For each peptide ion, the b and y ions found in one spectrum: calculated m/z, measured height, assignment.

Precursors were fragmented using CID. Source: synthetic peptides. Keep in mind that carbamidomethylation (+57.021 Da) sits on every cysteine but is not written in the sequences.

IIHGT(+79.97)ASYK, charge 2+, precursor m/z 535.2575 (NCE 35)
923.402 <1> = b8
843.340 <16> = y7
706.281 <11> = y6
673.307 <1> = b6
602.270 <1> = b5
478.716 <8> = y8^2
468.245 <8> = y4
422.173 <100> = y7^2
421.256 <2> = b4
397.208 <3> = y3
364.234 <15> = b3
310.176 <3> = y2
227.175 <4> = b2

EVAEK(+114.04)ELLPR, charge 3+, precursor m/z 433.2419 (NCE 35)
627.382 <7> = y5
535.304 <14> = y8^2
513.777 <2> = b8^2
499.785 <12> = y7^2
498.340 <34> = y4
457.235 <3> = b7^2
435.264 <2> = y6^2
400.693 <2> = b6^2
385.256 <100> = y3
314.195 <5> = y5^2
272.172 <51> = y2
249.674 <13> = y4^2
229.118 <2> = b2
193.132 <3> = y3^2
175.119 <2> = y1

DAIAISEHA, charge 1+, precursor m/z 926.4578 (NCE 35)
837.410 <100> = b8
811.431 <22> = y8
740.394 <98> = y7
700.351 <8> = b7
627.310 <20> = y6
571.309 <4> = b6
556.273 <14> = y5
484.277 <8> = b5
443.188 <24> = y4
371.193 <10> = b4
356.156 <4> = y3
300.155 <4> = b3

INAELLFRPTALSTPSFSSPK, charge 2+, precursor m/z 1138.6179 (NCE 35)
1946.038 <17> = b18
1859.006 <19> = b17
1849.022 <3> = y17
1735.938 <9> = y16
1711.938 <12> = b16
1624.906 <2> = b15
1622.854 <17> = y15
1527.853 <100> = b14
1475.785 <20> = y14
1426.805 <25> = b13
1339.773 <46> = b12
1319.684 <66> = y13
1226.689 <18> = b11
1222.631 <3> = y12
1155.652 <7> = b10
1121.584 <17> = y11
1082.076 <9> = y20^2
1065.565 <6> = b20^2
1054.604 <3> = b9
1050.547 <15> = y10
1025.054 <14> = y19^2
1017.039 <3> = b19^2
989.536 <8> = y18^2
973.523 <1> = b18^2
957.552 <57> = b8
937.463 <27> = y9
930.007 <3> = b17^2
925.015 <50> = y17^2
868.473 <9> = y16^2
856.473 <3> = b16^2
850.430 <15> = y8
811.930 <4> = y15^2
801.451 <3> = b7
764.430 <5> = b14^2
749.383 <65> = y7
738.396 <3> = y14^2
713.906 <3> = b13^2
670.390 <2> = b12^2
654.382 <3> = b6
652.330 <4> = y6
613.848 <2> = b11^2
578.330 <2> = b10^2
565.298 <8> = y5
541.298 <5> = b5
428.214 <5> = b4
418.230 <6> = y4
331.198 <2> = y3

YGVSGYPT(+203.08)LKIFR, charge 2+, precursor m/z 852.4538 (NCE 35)
1529.789 <3> = b12
1483.816 <3> = y11
1384.747 <6> = y10
1382.720 <2> = b11
1297.715 <13> = y9
1240.694 <11> = y8
1077.630 <100> = y7
1028.457 <1> = b8
980.578 <6> = y6
770.922 <1> = y12^2
765.398 <4> = b12^2
742.411 <49> = y11^2
724.330 <4> = b7
692.877 <27> = y10^2
676.450 <5> = y5
649.361 <8> = y9^2
635.322 <2> = b10^2
627.277 <23> = b6
620.850 <2> = y8^2
563.366 <7> = y4
490.792 <2> = y6^2
464.214 <5> = b5
435.271 <5> = y3
407.193 <3> = b4
322.187 <3> = y2
320.160 <2> = b3

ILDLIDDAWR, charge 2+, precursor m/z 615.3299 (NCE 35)
1116.568 <4> = y9
1055.541 <5> = b9
1003.484 <86> = y8
888.457 <20> = y7
869.461 <7> = b8
798.424 <4> = b7
775.373 <74> = y6
683.397 <8> = b6
662.289 <100> = y5
568.370 <37> = b5
558.788 <6> = y9^2
547.262 <15> = y4
502.246 <4> = y8^2
455.286 <41> = b4
432.235 <8> = y3
361.198 <13> = y2
342.202 <43> = b3
227.175 <17> = b2
175.119 <1> = y1